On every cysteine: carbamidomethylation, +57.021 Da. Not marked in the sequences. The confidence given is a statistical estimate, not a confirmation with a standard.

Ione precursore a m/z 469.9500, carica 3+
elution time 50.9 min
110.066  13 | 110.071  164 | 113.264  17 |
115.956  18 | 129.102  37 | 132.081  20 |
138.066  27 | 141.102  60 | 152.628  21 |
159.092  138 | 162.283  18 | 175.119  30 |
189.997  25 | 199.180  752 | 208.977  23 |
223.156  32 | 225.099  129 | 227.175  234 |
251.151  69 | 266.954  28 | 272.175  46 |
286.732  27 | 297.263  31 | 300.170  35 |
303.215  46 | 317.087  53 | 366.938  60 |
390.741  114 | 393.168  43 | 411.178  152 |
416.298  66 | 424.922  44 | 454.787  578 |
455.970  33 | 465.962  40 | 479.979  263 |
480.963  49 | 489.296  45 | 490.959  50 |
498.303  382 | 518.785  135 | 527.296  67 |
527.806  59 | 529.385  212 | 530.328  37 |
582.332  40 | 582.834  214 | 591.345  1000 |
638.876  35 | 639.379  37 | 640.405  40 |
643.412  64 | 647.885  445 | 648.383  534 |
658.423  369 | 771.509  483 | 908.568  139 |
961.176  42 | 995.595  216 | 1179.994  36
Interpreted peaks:
303.215  y2+ +RK
416.298  y3+ +L
529.385  y4+ +L
658.423  y5+ +E
771.509  y6+ +L
908.568  y7+ +H
454.787  y7++
995.595  y8+ +S
498.303  y8++
591.345  y9++ +W
647.885  y10++ +L
227.175  b2+ +IL
129.102  y1-H2O+
489.296  y8-H2O++
582.834  y9-NH3++
638.876  y10-H2O++
199.180  a2+
223.156  int. HL-CO
225.099  int. SH
251.151  int. HL
272.175  int. LW-CO
300.170  int. LW
393.168  int. WSH-H2O
411.178  int. WSH
110.071  immonium H
159.092  immonium W
639.379  y10-H2O++ iso1
648.383  y10++ iso1
Best candidate: ILWSHLELLRK
Assignment confidence: 0.90
Monoisotopic mass: 1406.8398 Da; Error: -8.3 ppm; Share of listed intensity explained: 81%; Bond coverage: 9 of 10; Protein: GA-binding protein alpha chain (GABPA, Q06546); Species: Homo sapiens; Neutral mass: 1406.828 Da; Order not fixed by the main ion series: R10-K11

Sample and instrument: Organism of origin: Homo sapiens. Fragmentation by HCD.